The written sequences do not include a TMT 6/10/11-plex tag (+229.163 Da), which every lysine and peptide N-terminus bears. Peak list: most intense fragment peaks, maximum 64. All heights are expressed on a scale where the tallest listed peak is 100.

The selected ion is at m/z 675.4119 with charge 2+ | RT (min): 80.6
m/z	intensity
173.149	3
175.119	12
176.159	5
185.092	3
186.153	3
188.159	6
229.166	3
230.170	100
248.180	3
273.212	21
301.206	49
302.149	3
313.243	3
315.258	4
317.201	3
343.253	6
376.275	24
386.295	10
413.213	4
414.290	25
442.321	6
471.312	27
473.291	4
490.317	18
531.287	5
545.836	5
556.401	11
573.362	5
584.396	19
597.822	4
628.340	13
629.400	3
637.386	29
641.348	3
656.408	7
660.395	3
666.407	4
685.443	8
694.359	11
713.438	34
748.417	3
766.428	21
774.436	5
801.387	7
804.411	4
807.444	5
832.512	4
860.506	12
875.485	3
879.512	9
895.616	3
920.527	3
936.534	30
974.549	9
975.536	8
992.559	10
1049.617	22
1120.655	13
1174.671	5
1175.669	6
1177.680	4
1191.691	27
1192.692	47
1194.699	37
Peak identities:
| m/z | ion |
|---|---|
| 376.275 | y_1 |
| 490.317 | y_2 |
| 637.386 | y_3 |
| 766.428 | y_4 |
| 879.512 | y_5 |
| 936.534 | y_6 |
| 1049.617 | y_7 |
| 301.206 | b_1 |
| 414.290 | b_2 |
| 471.312 | b_3 |
| 584.396 | b_4 |
| 713.438 | b_5 |
| 860.506 | b_6 |
| 974.549 | b_7 |
| 473.291 | y_2-NH3 |
| 748.417 | y_4-H2O |
| 273.212 | a_1 |
| 386.295 | a_2 |
| 556.401 | a_4 |
| 685.443 | a_5 |
| 832.512 | a_6 |
| 666.407 | precursor-H2O++ |
| 230.170 | whole tag |
Possible sequences:
1) ALGLEFNK | 99%
Formula: C57[13C]8H106N12[15N]2O16
Precursor mass error: -2.1 ppm
Intensity explained: 61%
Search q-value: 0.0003
Protein: Inactive glutathione S-transferase D3 (GstD3, Q9VG97)
Observed mass: 1348.809 Da

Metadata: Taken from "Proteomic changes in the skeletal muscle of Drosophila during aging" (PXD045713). The sample material stems from Drosophila melanogaster. Conditions of this sample: run type: fraction series; strain: w1118; material: thorax (skeletal muscle), male; mixed conditions: age 1 week and 8 weeks; fraction: 4. Enzyme: trypsin. Mass spectrometer: Orbitrap Fusion. Fragmentation method: HCD.